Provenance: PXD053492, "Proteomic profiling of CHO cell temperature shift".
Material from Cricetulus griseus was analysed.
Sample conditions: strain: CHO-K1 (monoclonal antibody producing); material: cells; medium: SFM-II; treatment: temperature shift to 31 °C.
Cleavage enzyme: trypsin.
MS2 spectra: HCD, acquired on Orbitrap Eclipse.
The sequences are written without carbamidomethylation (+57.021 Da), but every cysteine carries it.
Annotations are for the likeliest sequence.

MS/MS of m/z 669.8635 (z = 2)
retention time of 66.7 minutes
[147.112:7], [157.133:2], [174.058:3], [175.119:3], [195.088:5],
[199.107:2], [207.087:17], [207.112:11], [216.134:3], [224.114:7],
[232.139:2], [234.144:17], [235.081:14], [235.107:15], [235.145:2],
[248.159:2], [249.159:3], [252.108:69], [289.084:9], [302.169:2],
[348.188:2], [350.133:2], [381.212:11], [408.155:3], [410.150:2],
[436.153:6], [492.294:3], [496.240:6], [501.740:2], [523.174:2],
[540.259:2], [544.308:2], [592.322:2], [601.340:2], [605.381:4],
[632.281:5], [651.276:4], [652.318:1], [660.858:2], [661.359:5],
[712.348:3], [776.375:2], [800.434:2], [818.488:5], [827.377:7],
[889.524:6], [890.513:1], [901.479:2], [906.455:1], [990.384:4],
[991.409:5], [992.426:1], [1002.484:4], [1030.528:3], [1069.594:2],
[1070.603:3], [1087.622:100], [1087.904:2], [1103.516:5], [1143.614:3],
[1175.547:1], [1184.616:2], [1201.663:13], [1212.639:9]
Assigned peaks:
175.12 y(1) +R
232.14 y(2) +G
492.29 y(4) +FL
605.38 y(5) +L
818.49 y(7) +NV
889.52 y(8) +A
1087.62 y(10) +PT
544.31 y(10)++
1201.66 y(11) +N
601.34 y(11)++
252.11 b(2) +HN
1069.59 y(10)-H2O
1070.60 y(10)-NH3
592.32 y(11)-H2O++
235.08 b(2)-NH3
224.11 a(2)
660.86 precursor-H2O++
661.36 precursor-NH3++
199.11 PT internal
Peptide candidates:
1. HNPTANVLFLGR (near certain)
PTMs: none; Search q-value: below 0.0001; Protein match: Leukocyte elastase inhibitor (Serpinb1, G3GWX6); Protein positions: 364-375; Protein's organism: Cricetulus griseus; Observed mass: 1337.712 Da; Order not shown by the fragments: P3-T4, N6-V7, F9-L10